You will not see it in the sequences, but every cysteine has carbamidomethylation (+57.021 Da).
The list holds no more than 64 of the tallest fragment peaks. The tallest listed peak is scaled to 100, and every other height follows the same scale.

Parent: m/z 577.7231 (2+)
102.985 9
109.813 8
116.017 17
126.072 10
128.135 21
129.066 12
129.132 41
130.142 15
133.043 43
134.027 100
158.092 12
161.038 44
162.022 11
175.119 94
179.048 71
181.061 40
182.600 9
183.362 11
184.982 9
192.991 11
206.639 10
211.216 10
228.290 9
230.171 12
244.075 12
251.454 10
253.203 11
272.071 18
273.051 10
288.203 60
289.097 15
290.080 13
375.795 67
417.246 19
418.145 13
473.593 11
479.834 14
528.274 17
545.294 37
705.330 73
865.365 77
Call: CQ(+0.98)CCQELR
Probability: 0.95
Formula: C42H71N15O17S3; Calculated monoisotopic mass: 1153.4315 Da; Precursor error: +0.2 ppm; Intensity explained: 41%; Bonds covered: 5 of 7; Protein's organism: Homo sapiens; Neutral mass: 1153.432 Da
Interpreted peaks: 133.043 a1, 158.092 y1-NH3, 175.119 y1, 272.071 b2-H2O, 273.051 b2-NH3, 288.203 y2, 289.097 internal-CQ, 290.080 b2, 417.246 y3, 528.274 y4-NH3, 705.330 y5, 865.365 y6

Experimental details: Sample source (organism): Homo sapiens. Digestion: trypsin. Fragmentation was done with HCD.